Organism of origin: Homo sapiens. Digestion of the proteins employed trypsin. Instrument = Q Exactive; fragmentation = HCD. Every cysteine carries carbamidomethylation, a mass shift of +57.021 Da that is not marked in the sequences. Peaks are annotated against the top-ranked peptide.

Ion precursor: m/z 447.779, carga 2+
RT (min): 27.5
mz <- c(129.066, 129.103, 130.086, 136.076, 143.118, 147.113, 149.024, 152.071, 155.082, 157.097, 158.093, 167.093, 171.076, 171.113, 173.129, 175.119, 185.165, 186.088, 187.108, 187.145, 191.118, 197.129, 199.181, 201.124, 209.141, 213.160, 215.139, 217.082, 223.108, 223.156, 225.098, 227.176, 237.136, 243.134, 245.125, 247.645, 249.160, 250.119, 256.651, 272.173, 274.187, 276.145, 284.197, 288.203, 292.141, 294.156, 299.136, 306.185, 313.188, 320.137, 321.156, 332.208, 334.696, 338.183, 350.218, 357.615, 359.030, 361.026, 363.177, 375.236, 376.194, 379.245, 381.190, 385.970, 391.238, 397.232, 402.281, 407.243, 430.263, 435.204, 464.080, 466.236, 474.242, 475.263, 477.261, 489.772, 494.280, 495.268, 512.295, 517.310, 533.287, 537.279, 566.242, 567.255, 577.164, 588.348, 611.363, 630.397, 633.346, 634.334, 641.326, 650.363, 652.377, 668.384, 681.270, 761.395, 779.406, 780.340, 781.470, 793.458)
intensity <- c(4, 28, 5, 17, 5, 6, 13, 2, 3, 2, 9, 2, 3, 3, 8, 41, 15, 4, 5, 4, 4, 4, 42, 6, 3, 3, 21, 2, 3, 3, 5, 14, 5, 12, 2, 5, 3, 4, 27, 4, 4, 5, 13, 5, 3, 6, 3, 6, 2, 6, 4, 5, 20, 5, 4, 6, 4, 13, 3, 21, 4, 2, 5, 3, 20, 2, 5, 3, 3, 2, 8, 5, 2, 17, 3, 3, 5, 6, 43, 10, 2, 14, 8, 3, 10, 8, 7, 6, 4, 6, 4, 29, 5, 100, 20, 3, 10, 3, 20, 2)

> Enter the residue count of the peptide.
A total of 8 residues.

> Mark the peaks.
668.384,y6
512.295,y4
199.181,a2
175.119,y1
129.103,internal GV-CO
256.651,y4^2+
375.236,y3
391.238,y7^2+
781.470,y7
334.696,y6^2+
227.176,b2
284.197,b3
158.093,y1-NH3
173.129,internal SL-CO
611.363,y5
495.268,y4-NH3
294.156,internal GVH
201.124,internal SL
306.185,y5^2+
143.118,internal LG-CO
338.183,internal HSL
381.190,internal GVHS
288.203,y2
247.645,y4-H2O^2+
237.136,internal VH
225.098,internal HS
494.280,y4-H2O
209.141,internal VH-CO
171.113,internal LG
407.243,internal LGVH
157.097,internal GV

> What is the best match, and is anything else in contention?
LLGVHSLR, 0.99

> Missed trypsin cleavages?
No.

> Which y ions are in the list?
y1, y2, y3, y4, y5, y6 and y7.

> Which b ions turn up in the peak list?
b2 and b3.